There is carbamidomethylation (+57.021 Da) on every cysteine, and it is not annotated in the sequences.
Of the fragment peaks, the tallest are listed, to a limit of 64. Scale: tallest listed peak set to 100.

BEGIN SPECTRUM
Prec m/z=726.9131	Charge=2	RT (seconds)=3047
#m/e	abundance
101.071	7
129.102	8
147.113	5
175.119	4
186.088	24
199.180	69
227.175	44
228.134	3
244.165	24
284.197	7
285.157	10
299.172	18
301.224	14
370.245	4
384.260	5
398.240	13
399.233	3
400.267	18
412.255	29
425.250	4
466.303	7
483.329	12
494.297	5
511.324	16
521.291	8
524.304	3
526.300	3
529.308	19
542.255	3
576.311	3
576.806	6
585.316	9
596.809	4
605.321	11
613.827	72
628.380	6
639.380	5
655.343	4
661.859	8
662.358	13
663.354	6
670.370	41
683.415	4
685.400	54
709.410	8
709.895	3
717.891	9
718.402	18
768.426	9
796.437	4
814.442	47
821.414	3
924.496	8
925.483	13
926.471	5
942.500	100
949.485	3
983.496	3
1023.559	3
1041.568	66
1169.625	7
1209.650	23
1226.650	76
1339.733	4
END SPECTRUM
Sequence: ILGQVQEGVERPK [near certain]
Modifications: none
Chemical formula: C63H109N19O20
Monoisotopic mass: 1451.8096 Da
Backbone bonds with an ion: 12 of 12
Precursor neutral mass: 1451.812 Da
Residues whose order the peaks leave open: none
Fragment annotation: 942.500 = y8; 1226.650 = y11; 613.827 = y11(2+); 199.180 = a2; 1041.568 = y9; 685.400 = y6; 814.442 = y7; 227.175 = b2; 670.370 = y12(2+); 412.255 = b4; 244.165 = y2; 186.088 = internal GQ; 1209.650 = b11; 529.308 = y4; 299.172 = internal LGQ; 718.402 = prec-NH3(2+); 400.267 = y3; 511.324 = b5; 398.240 = internal LGQV; 662.358 = y12-NH3(2+) isotope; 483.329 = a5; 285.157 = internal GQV; 768.426 = b7; 585.316 = y10(2+); 129.102 = y1-H2O; 661.859 = y12-NH3(2+); 924.496 = y8-H2O; 521.291 = y9(2+); 284.197 = b3; 1169.625 = y10; 101.071 = Imm-Q; 576.806 = y10-NH3(2+); 628.380 = y5; 384.260 = a4; 147.113 = y1; 639.380 = b6; 494.297 = b5-NH3; 796.437 = y7-H2O; 1339.733 = y12; 228.134 = internal QV; 1023.559 = y9-H2O; 576.311 = y10-H2O(2+)

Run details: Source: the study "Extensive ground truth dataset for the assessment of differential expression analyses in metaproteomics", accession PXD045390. Protein cleavage by trypsin. Recorded with HCD fragmentation (instrument: Orbitrap Exploris 480).